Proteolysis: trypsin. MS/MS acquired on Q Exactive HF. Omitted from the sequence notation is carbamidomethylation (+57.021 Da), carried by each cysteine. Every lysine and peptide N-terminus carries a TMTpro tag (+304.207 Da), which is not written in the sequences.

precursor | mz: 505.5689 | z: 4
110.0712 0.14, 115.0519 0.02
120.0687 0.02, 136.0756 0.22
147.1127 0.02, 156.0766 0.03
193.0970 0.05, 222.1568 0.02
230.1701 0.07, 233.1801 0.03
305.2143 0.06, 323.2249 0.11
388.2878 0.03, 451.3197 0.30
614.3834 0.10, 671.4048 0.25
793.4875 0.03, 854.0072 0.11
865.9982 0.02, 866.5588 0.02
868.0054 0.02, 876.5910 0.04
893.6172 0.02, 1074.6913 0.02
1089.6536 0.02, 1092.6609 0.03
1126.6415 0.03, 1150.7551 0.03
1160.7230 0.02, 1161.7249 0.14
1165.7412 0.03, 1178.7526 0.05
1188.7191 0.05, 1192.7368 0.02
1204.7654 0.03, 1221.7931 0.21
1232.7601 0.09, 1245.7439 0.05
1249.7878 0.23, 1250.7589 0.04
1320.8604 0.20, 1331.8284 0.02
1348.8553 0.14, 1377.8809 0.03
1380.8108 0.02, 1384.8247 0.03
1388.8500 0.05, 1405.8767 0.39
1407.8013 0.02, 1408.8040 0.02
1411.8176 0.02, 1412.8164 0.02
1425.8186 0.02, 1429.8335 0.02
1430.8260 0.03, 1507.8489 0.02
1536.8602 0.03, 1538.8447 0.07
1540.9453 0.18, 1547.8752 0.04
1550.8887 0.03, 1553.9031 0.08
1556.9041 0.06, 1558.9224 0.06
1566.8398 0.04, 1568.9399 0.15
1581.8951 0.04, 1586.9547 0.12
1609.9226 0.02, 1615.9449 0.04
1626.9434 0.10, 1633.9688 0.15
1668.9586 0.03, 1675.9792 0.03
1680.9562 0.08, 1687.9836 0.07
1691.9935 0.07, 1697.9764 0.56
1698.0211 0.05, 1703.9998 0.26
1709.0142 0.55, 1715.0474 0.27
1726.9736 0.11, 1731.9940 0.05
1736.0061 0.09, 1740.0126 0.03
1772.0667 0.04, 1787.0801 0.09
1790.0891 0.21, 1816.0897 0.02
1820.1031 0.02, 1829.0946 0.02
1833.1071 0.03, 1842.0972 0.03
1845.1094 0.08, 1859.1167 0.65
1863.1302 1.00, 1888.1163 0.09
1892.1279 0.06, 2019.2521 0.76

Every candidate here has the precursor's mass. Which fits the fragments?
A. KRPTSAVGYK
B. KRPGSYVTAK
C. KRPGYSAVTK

Best fit: A
The counts of b and y ions that match are 10 for A, 4 for B and 4 for C.

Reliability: 99%
Fragment ions: {"y1": 451.3197, "y2": 614.3834, "y3": 671.4048, "y8": 1126.6415, "b2": 893.6172, "b5": 1178.7526, "b6": 1249.7878, "b7": 1348.8553, "b8": 1405.8767, "b9": 1568.9399, "b2-NH3": 876.5910, "b4-NH3": 1074.6913, "b5-NH3": 1161.7249, "b6-NH3": 1232.7601, "b7-NH3": 1331.8284, "b8-NH3": 1388.8500, "a5": 1150.7551, "a6": 1221.7931, "a7": 1320.8604, "a8": 1377.8809, "a9": 1540.9453, "precursor": 2019.2521, "immonium Y": 136.0756, "tag ion": 305.2143}